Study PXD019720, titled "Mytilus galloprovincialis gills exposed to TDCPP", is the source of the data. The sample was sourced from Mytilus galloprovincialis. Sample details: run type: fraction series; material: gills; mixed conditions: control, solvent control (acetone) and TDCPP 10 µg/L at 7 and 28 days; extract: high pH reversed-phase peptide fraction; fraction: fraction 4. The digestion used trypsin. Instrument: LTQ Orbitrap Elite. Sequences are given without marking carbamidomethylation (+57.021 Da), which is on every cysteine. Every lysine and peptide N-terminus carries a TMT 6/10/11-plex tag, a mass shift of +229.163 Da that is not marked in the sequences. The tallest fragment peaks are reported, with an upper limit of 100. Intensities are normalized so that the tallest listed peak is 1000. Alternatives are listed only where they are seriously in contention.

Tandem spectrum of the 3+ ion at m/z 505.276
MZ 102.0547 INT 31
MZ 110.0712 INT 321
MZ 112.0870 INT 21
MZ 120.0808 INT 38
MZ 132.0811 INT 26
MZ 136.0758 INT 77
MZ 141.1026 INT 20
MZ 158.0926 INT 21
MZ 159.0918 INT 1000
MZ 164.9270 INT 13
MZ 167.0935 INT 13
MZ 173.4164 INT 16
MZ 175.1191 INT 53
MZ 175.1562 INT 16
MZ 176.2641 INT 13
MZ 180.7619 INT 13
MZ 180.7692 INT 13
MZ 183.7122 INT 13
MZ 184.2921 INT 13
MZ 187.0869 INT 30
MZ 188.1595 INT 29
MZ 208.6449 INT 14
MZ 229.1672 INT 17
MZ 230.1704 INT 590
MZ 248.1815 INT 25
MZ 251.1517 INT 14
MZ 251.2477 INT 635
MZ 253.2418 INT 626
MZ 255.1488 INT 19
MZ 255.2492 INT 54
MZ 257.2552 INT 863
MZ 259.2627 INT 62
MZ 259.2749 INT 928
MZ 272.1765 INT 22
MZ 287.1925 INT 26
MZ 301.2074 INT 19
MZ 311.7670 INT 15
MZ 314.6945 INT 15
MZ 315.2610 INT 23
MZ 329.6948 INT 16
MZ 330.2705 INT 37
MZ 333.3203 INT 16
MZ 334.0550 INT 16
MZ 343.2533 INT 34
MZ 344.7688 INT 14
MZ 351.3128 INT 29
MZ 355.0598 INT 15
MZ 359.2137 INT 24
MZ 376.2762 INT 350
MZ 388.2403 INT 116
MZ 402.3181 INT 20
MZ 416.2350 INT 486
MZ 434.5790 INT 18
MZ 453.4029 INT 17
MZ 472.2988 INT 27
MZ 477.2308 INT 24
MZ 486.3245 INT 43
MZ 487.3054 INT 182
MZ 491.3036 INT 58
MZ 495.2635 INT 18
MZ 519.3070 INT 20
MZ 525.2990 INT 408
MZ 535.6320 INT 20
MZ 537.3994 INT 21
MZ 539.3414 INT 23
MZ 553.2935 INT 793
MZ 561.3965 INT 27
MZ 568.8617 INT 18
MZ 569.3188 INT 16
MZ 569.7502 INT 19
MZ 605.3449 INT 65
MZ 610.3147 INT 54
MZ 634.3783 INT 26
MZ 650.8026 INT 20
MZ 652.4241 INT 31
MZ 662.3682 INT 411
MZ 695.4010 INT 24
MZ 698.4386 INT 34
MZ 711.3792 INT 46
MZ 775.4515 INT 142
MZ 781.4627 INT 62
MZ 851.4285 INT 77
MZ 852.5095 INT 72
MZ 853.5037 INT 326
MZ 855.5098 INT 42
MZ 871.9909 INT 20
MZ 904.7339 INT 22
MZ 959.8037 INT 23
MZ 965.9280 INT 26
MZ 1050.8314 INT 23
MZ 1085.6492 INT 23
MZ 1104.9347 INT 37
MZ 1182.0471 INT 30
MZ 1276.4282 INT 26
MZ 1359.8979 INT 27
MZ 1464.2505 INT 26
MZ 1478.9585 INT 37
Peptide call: GEHWLGNDK (confidence 99%)
Chemical formula: C62[13C]8H106N16[15N]2O19 | Backbone bonds with an ion: 8 of 8 | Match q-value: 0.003 | Order not fixed by the main ion series: none
Ions assigned:
102.0547: Imm-E
110.0712: Imm-H
159.0918: Imm-W
230.1704: tag ion
287.1925: b(1)
376.2762: y(1)
388.2403: a(2)
416.2350: b(2)
491.3036: y(2)
525.2990: a(3)
553.2935: b(3)
605.3449: y(3)
662.3682: y(4)
775.4515: y(5)